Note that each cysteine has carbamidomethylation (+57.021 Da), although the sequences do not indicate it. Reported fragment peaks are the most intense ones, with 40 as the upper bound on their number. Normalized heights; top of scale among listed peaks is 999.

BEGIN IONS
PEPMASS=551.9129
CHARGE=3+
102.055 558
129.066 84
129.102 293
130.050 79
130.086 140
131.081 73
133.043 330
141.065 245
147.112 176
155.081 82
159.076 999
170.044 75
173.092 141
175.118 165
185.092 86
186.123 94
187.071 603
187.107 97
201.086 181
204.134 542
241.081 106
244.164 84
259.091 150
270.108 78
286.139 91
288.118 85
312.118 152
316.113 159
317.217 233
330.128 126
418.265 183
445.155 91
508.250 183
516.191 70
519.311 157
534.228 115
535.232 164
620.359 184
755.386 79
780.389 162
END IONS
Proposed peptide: DAEEAATGECTTTLGK
Match probability: 99%
Modifications: only the fixed ones; Monoisotopic mass: 1652.7199 Da; Intensity explained: 79%; Bonds covered: 11 of 15; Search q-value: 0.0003; Neutral mass: 1652.717 Da
Annotated peaks: a2 159.076 | b2 187.071 | Imm-E 102.055 | y2 204.134 | Imm-C(cam) 133.043 | y1-H2O 129.102 | y3 317.217 | y6 620.359 | y4 418.265 | AE internal 201.086 | y1 147.112 | y7 780.389 | b3 316.113 | y5 519.311 | AEE-H2O internal 312.118 | EE internal 259.091 | AT internal 173.092 | y1-NH3 130.086 | AEE internal 330.128 | EE-H2O internal 241.081 | y2-NH3 187.107 | y2-H2O 186.123 | b4 445.155 | a3 288.118 | AT-H2O internal 155.081 | b5 516.191

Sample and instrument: The sample comes from Rattus norvegicus. Sample conditions: method: nanoLC-MS/MS, data-dependent acquisition, label-free. Proteins were digested with trypsin.